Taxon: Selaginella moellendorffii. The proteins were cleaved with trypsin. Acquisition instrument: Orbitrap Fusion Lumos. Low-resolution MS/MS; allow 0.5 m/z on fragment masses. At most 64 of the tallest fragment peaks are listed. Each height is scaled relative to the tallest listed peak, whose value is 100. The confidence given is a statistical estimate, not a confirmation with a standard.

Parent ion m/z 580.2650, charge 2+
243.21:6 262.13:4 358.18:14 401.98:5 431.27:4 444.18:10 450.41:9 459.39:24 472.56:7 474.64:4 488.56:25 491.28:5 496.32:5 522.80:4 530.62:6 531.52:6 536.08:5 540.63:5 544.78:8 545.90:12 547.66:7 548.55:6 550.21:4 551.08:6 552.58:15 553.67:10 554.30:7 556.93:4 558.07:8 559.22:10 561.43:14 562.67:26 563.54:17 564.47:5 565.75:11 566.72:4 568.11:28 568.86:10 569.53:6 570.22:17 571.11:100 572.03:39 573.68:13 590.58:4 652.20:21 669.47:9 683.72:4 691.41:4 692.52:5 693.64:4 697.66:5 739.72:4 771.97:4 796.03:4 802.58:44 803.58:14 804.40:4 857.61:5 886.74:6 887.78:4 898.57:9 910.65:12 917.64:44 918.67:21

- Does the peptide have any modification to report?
  No, none.

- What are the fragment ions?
  243.21  b2
358.18  b3
459.39  y8^2
491.28  y4
570.22  b5
571.11  parent-H2O^2
669.47  b6
802.58  y7
803.58  y7 isotope
898.57  b8
917.64  y8
918.67  y8 isotope

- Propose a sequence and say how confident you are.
  IEDPDVNDSR (confidence 99%)

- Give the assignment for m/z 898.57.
  m/z 898.57 is identified as b8, representing the first 8 residues (IEDPDVND), charge 1+.

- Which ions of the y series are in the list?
  y4, y7 and y8.

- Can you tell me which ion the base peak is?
  m/z 571.11 = parent-H2O^2; the whole peptide after loss of water.

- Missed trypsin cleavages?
  No site was missed.